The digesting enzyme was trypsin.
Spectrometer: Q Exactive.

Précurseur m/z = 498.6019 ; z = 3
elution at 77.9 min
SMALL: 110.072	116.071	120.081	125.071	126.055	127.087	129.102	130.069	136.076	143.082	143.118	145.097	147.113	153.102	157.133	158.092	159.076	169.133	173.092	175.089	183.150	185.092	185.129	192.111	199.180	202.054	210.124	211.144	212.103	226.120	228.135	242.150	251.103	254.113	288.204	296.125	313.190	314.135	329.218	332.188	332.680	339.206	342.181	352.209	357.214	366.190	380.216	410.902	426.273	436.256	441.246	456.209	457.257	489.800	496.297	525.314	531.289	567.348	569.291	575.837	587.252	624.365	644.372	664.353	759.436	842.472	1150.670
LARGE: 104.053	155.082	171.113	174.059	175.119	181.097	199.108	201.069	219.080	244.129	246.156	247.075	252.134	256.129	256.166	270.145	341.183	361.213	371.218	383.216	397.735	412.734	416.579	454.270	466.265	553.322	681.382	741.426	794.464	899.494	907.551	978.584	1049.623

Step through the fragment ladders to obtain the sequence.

From precursor m/z 498.6019 and charge 3+, the neutral mass comes to 1492.784 Da.

Series: y; read from: C-terminus; start: water plus a proton (19.018):
y1 175.119: +156.101 = R
y2 246.156: +71.037 = A
y3 383.216: +137.060 = H
y4 496.297: +113.081 = L/I
y5 553.322: +57.025 = G
y6 681.382: +128.060 = Q
y7 794.464: +113.082 = L/I
y8 907.551: +113.087 = L/I
y9 978.584: +71.033 = A
y10 1049.623: +71.039 = A
y11 1150.670: +101.047 = T
From the last y ion up to MH+: 343.12 = residues left unassigned

From the N-terminus, the b series, with one proton (1.007) as its origin:
b2 247.075: +246.068 = maybe D + M; order not shown
b 587.252: +340.177 = residues left unassigned

Given the precursor mass, the b ion at 247.075 and the y ion at 1150.670 break bonds that are 97.05 apart: P

What the steps support is [246.068]PTAALLQGLHAR; they leave the rest open. Leu and Ile weigh the same, so both are written L.

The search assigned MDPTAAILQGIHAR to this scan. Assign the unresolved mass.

The gap of 246.068 is MD, calculated 246.067.
Peptide mass: 1492.782 Da (calculated).

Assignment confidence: confident
Fragment assignments: 104.05 imm. M, 110.07 imm. H, 143.08 int AA, 143.12 int GI-CO, 145.10 int TA-CO, 155.08 int TA-H2O, 157.13 int AI-CO, 158.09 y1-NH3, 171.11 int GI, 173.09 int TA, 175.12 y1, 181.10 int PT-H2O, 185.13 int AI, 192.11 y3 2+, 199.11 int PT, 219.08 a2, 226.12 int TAA-H2O, 242.15 int LQ, 244.13 int TAA, 246.16 y2, 247.08 b2, 252.13 int PTA-H2O, 256.17 int AAI, 270.15 int PTA, 296.13 int DPT-H2O, 314.14 int DPT, 332.68 y6-NH3 2+, 341.18 int PTAA, 357.21 int TAAI, 366.19 y3-NH3, 383.22 y3, 397.74 y7 2+, 416.58 y12 3+, 426.27 int AILQ, 454.27 int PTAAI, 489.80 y9 2+, 496.30 y4, 525.31 y10 2+, 553.32 y5, 567.35 int PTAAIL, 575.84 y11 2+, 587.25 b6, 624.37 y12 2+, 664.35 y6-NH3, 681.38 y6, 794.46 y7, 907.55 y8, 978.58 y9, 1049.62 y10, 1150.67 y11